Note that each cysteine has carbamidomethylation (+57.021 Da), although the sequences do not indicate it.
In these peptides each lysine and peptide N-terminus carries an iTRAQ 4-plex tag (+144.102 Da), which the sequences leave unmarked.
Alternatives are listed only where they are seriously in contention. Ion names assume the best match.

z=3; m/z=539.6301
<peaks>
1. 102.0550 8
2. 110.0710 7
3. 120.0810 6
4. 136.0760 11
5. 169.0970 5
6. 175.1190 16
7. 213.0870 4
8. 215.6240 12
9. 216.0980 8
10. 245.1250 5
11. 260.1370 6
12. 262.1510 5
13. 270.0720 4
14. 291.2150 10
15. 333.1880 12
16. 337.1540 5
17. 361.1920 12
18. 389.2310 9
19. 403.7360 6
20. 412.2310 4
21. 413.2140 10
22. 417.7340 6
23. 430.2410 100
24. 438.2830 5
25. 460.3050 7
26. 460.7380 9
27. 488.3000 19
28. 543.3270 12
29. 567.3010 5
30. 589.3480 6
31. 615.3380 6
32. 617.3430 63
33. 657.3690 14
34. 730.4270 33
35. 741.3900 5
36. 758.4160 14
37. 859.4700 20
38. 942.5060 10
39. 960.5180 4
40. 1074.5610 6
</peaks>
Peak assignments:
y1 +R	175.1190
y2 +S	262.1510
y3 +A	333.1880
y4 +P	430.2410
y4++	215.6240
y5 +L	543.3270
y6 +N	657.3690
y7 +T	758.4160
b2 +PF	389.2310
b3 +V	488.3000
b4 +E	617.3430
b5 +L	730.4270
b6 +E	859.4700
b7 +T	960.5180
b8 +N	1074.5610
y2-NH3	245.1250
y4-H2O	412.2310
y4-NH3	413.2140
y7-NH3	741.3900
b7-H2O	942.5060
a3	460.3050
a4	589.3480
PA internal	169.0970
TN internal	216.0980
immonium E	102.0550
immonium F	120.0810
Suggested sequence: PFVELETNLPASR
Estimated probability: 0.99
Molecular formula: C70[13C]3H117N18[15N]O22; Calculated mass: 1615.8692 Da; Bond coverage: 11 of 12; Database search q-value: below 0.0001

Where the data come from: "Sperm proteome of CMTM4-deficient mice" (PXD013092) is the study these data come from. Sample: Mus musculus. Sample conditions: material: sperm; itraq mix: Cmtm4 knockout and wild type. The protease used was trypsin. The spectra were recorded on Q Exactive.